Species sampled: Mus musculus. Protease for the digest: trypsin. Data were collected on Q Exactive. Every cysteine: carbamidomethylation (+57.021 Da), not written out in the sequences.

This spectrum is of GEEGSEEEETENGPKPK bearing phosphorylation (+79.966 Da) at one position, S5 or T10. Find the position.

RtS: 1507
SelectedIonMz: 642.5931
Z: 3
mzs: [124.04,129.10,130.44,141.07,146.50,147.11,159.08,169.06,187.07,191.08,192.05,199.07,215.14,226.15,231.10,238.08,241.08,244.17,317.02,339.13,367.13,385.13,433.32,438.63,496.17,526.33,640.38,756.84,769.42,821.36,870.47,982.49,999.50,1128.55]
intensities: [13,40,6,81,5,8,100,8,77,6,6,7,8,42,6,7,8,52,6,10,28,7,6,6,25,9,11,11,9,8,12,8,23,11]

The assignment to S5 agrees with y8 at 870.47, y9 at 999.50 and y10 at 1128.55, while the assignment to T10 does not. S5 is the site: GEEGS[Phospho]EEEETENGPKPK.

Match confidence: 99%
What each peak is:
* 129.10 = y1-H2O
* 147.11 = y1
* 159.08 = a2
* 169.06 = b2-H2O
* 187.07 = b2
* 226.15 = y2-H2O
* 231.10 = ET internal
* 244.17 = y2
* 526.33 = y5
* 640.38 = y6
* 756.84 = y14-H3PO4^2
* 769.42 = y7
* 821.36 = y15-H3PO4^2
* 870.47 = y8
* 982.49 = y9-NH3
* 999.50 = y9
* 1128.55 = y10